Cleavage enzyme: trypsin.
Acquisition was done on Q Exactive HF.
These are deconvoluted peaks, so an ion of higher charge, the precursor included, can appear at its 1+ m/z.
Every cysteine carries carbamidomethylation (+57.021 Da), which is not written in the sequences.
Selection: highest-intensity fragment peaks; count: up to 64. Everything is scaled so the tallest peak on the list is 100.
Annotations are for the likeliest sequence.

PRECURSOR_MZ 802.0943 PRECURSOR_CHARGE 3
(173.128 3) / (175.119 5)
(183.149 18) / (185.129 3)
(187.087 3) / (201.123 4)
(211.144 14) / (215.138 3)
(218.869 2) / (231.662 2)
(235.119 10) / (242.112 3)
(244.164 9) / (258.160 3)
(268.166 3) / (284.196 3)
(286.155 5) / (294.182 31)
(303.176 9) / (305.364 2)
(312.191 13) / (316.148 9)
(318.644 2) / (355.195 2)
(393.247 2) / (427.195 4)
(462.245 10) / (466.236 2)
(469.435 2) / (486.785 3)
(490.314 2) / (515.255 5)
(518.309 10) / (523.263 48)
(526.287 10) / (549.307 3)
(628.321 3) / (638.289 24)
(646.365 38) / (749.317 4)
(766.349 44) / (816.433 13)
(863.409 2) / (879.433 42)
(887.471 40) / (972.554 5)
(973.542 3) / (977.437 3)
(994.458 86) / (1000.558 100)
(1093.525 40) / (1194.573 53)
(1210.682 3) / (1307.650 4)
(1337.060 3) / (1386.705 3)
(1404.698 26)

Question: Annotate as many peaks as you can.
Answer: b10 (1000.558); y9 (994.458); y11 (1194.573); y5 (523.263); y7 (766.349); y8 (879.433); y10 (1093.525); b9 (887.471); b6 (646.365); int PLT-H2O (294.182); y13 (1404.698); y6 (638.289); int LP-CO (183.149); int LP (211.144); int PLT (312.191); int PLTVD (526.287); b5 (518.309); int PHVQ (462.245); int PH (235.119); int TVD (316.148); y3 (303.176); y3-NH3 (286.155); y1 (175.119); a10 (972.554); y7-NH3 (749.317); y12 (1307.650); int TV (201.123); int LT (215.138); b12 (1210.682); int PSG (242.112); int TV-CO (173.128); b2 (185.129); b11^2 (549.307); y13-H2O (1386.705); y9-NH3 (977.437); int GLP (268.166); y4 (466.236); a5 (490.314); int PSGL (355.195)

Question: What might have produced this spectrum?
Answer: LAPHVQPSGLPLTVDIQDGYGAR
Assignment confidence: very high